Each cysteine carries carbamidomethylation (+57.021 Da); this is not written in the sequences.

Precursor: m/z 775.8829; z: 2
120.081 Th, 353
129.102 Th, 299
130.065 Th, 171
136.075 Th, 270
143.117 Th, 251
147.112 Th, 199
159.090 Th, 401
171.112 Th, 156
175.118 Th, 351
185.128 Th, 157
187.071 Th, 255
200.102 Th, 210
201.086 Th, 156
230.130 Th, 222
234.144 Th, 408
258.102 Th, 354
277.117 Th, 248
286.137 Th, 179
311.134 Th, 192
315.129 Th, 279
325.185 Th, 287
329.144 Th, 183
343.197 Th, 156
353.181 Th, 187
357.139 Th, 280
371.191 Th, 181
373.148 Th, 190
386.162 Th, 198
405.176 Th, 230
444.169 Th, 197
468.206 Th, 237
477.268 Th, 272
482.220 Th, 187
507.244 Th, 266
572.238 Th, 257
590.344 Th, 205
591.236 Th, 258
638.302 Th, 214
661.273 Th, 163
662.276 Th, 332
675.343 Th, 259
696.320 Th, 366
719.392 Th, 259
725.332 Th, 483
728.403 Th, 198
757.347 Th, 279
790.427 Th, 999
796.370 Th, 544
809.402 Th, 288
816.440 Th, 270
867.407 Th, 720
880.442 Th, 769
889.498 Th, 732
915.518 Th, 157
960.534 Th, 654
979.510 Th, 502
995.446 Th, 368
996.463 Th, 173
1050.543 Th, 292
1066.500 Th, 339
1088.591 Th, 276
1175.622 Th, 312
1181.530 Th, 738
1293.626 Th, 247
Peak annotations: {"y1 +K": 147.112, "y2 +S": 234.144, "y5 +SGV": 477.268, "y6 +L": 590.344, "y7 +E": 719.392, "y8 +A": 790.427, "y9 +V": 889.498, "y10 +A": 960.534, "y11 +Q": 1088.591, "y12 +S": 1175.622, "b2 +AD": 187.071, "b7": 661.273, "y1-H2O": 129.102, "b4-H2O": 357.139, "b5-H2O": 444.169, "internal AVAE": 371.191, "b7 13C": 662.276}
Suggested sequence: ADSTSQAVAELSGVSK selected as M+1, good, 85%
Elemental formula: C63H108N18O27
Cleavages seen: 11 of 15
Neutral mass: 1549.751 Da (M+1 peak)
Residues whose order the peaks leave open: A1-D2, S3-T4, S12-V14

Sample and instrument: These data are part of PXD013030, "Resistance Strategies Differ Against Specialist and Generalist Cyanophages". Protease used: trypsin. The mass spectrometer used was Q Exactive, with HCD as the fragmentation method.